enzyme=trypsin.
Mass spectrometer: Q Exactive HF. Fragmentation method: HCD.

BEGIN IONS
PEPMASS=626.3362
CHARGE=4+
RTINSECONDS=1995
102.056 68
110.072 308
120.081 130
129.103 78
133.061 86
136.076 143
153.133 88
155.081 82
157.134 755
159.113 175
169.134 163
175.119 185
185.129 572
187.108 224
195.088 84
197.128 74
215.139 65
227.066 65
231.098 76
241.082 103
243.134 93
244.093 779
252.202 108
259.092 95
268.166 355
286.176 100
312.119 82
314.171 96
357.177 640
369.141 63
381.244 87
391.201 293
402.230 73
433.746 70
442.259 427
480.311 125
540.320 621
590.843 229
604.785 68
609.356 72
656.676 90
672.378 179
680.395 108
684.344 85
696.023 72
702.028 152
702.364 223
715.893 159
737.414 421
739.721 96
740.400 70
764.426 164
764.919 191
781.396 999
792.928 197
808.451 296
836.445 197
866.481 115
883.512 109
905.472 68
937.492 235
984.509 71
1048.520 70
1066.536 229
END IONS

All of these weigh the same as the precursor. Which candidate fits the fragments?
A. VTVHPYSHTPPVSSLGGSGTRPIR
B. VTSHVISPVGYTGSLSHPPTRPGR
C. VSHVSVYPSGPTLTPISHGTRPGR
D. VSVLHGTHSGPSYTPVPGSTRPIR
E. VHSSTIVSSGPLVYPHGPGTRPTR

The answer is D. How many b and y ions does each candidate match? 1 for A, 2 for B, 2 for C, 13 for D and 1 for E.

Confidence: secure, 99%
Identified fragments: y1 175.12, y8 883.51, y8²⁺ 442.26, y10²⁺ 540.32, y11²⁺ 590.84, y12²⁺ 672.38, y13²⁺ 715.89, y15²⁺ 792.93, y16²⁺ 836.45, y20³⁺ 702.03, y21³⁺ 739.72, b2 187.11, b3 286.18, y8-NH3 866.48, y8-NH3²⁺ 433.75, b3-H2O 268.17, a2 159.11, immonium H 110.07, immonium Y 136.08, y20³⁺ 13C 702.36